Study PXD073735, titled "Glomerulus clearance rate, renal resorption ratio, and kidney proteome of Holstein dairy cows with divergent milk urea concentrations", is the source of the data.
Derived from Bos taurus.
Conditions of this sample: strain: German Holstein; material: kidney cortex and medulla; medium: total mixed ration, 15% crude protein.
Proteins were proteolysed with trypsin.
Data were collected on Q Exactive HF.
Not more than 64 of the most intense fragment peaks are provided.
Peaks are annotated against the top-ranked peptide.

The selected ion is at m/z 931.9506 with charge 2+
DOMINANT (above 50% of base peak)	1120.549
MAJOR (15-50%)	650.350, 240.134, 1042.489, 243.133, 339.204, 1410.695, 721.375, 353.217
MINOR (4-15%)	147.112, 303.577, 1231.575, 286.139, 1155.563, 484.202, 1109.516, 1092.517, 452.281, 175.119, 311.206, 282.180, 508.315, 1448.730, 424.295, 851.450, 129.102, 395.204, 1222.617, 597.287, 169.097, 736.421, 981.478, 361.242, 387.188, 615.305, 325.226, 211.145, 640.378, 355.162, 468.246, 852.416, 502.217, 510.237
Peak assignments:
- 129.102: y1-H2O
- 147.112: y1
- 286.139: b3
- 339.204: internal LQP
- 361.242: y3
- 484.202: b5-H2O
- 502.217: b5
- 508.315: y4
- 597.287: b6-H2O
- 615.305: b6
- 736.421: y6
- 851.450: y7
- 1120.549: y10
- 1231.575: y11-NH3
- 1448.730: y13
Peptide candidates:
1) GDLESLQPGDDVEFTIK | firm
PTMs: none; Elemental formula: C81H127N19O31; Calculated mass: 1861.8945 Da; Intensity explained: 42%; Cleavages seen: 10 of 16; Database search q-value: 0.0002; Protein: Cold shock domain-containing protein E1 (CSDE1, A0A3Q1ML77)